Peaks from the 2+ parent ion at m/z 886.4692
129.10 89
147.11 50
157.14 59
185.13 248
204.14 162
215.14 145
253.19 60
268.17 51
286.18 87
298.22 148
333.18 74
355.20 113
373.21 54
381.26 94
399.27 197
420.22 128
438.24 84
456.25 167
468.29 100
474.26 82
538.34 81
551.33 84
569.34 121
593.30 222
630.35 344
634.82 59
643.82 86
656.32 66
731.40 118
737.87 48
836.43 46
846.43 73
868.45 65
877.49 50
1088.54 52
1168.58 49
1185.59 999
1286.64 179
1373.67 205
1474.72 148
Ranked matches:
- LAITSTPNQDTPLSEGK [0.99]
PTMs: none | Elemental formula: C75H126N20O29 | Calculated mass: 1770.9000 Da | Backbone bonds with an ion: 13 of 16 | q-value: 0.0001 | Measured neutral mass: 1770.924 Da | Stretches of unproven order: L1-A2, N8-Q9, P12-L13
Peak assignments: 147.11 = y1; 204.14 = y2; 333.18 = y3; 420.22 = y4; 630.35 = y6; 731.40 = y7; 846.43 = y8; 1088.54 = y10; 1185.59 = y11; 593.30 = y11 2+; 1286.64 = y12; 643.82 = y12 2+; 1373.67 = y13; 1474.72 = y14; 737.87 = y14 2+; 185.13 = b2; 298.22 = b3; 399.27 = b4; 129.10 = y1-H2O; 634.82 = y12-H2O 2+; 381.26 = b4-H2O; 468.29 = b5-H2O; 569.34 = b6-H2O; 157.14 = a2; 215.14 = internal IT; 268.17 = internal AIT-H2O; 286.18 = internal AIT; 373.21 = internal AITS

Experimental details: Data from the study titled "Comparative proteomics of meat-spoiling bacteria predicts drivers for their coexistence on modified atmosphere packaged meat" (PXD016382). Conditions of this sample: material: bacterial cells; medium: meat simulation medium; time: exponential growth phase. Digestion was done with trypsin. Which instrument and fragmentation? Q Exactive HF-X and HCD.